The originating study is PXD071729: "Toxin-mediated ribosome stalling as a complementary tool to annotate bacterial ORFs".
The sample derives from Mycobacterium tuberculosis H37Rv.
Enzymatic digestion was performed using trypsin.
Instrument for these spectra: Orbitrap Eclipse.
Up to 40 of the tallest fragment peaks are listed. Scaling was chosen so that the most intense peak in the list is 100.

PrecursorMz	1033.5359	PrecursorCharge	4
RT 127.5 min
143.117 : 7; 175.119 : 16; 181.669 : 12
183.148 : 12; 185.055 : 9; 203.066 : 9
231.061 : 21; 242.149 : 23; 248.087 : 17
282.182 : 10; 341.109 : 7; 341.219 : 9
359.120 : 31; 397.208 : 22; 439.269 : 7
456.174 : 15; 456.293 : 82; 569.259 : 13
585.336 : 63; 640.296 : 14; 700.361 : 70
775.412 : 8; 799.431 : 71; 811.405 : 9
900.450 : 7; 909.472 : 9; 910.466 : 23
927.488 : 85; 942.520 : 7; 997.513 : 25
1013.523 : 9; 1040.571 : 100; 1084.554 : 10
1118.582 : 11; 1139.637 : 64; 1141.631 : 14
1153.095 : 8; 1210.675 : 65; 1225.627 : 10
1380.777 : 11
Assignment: DDQPLADTANQVALAIRDETVDLQSAGIAVIQVDEPALR
Confidence in the match: very likely
PTMs: none; Monoisotopic mass: 4130.1131 Da; Backbone bonds with an ion: 15 of 38; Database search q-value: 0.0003; Source protein: 5-methyltetrahydropteroyltriglutamate--homocysteine methyltransferase (metE, P9WK07); Residues: 572-610; Order not fixed by the main ion series: D7-A26, G27-I28, P36-L38
Labelled peaks:
ion	m/z
y1	175.119
a2	203.066
b2	231.061
internal-LQ	242.149
internal-PLA	282.182
b3-H2O	341.109
internal-VIQ	341.219
b3	359.120
internal-PLAD	397.208
y4-NH3	439.269
b4	456.174
y4	456.293
b5	569.259
y5	585.336
b6	640.296
y6	700.361
y7	799.431
y8-H2O	909.472
y8-NH3	910.466
y8	927.488
y9	1040.571
y10	1139.637
y11	1210.675
y13	1380.777